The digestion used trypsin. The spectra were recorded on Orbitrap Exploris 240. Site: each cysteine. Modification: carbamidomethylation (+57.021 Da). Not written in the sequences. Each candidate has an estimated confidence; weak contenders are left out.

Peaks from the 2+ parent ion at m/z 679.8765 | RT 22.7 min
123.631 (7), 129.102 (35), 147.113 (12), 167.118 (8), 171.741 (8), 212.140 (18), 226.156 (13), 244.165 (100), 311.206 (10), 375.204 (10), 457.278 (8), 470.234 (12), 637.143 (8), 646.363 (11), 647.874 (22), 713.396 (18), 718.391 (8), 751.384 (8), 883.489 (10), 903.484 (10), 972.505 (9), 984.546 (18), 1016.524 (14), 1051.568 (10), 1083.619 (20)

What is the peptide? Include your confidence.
{"KM(ox)VTAVANANVPK": "very strong, 99%"}

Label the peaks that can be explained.
m/z 244.165: y2
m/z 129.102: y1-H2O
m/z 647.874: p-CH4SO²⁺
m/z 1083.619: y11
m/z 713.396: y7
m/z 212.140: b2-CH4SO
m/z 984.546: y10
m/z 1016.524: b10
m/z 226.156: y2-H2O
m/z 147.113: y1
m/z 646.363: b6
m/z 311.206: b3-CH4SO
m/z 375.204: b3
m/z 883.489: y9
m/z 457.278: y4

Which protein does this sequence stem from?
Propionyl CoA carboxylase beta subunit (lpg1827, Q5ZUH1, Legionella pneumophila), residues 396 to 408.

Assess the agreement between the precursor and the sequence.
We calculate m/z 679.8767, so the error is -0.2 ppm.

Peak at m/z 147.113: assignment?
The identity of the m/z 147.113 peak is y1: the last residue (K), charge 1+.

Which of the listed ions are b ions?
b3, b6 and b10.